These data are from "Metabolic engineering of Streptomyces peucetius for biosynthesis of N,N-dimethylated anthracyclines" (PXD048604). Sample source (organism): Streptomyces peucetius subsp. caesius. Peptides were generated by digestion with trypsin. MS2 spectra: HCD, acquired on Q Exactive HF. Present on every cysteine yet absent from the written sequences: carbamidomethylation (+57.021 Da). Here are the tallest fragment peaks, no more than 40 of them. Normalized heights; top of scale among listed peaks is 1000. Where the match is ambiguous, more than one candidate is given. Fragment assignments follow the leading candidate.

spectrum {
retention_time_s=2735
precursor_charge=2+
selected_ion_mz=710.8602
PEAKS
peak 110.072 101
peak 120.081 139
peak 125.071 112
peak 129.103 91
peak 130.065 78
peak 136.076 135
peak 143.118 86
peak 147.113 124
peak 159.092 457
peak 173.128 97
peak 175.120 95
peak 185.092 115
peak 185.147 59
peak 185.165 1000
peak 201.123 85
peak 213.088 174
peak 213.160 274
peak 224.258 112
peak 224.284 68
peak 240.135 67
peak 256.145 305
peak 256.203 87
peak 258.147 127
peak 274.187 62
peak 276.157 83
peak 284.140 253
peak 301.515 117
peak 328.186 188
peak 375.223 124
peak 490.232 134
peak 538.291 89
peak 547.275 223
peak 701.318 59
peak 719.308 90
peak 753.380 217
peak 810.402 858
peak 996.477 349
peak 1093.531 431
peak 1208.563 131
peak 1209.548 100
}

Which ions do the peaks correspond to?
y(1) +K at 147.113; y(2) +E at 276.157; y(3) +V at 375.223; y(4) +Y at 538.291; y(7) +GSA at 753.380; y(8) +G at 810.402; y(9) +W at 996.477; y(10) +P at 1093.531; y(10)++ at 547.275; y(11) +D at 1208.563; b(2) +VI at 213.160; b(3) +D at 328.186; y(1)-H2O at 129.103; y(2)-H2O at 258.147; y(9)-NH3++ at 490.232; a(2) at 185.165; internal-DP-CO at 185.092; internal-DP at 213.088; internal-PW-CO at 256.145; internal-PW at 284.140; imm(Y) at 136.076; imm(W) at 159.092

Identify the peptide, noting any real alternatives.
VIDPWGGSAYVEK (confidence 99%)

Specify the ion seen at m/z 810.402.
Assignment for m/z 810.402: y(8), i.e. the last 8 residues (GGSAYVEK), charge 1+.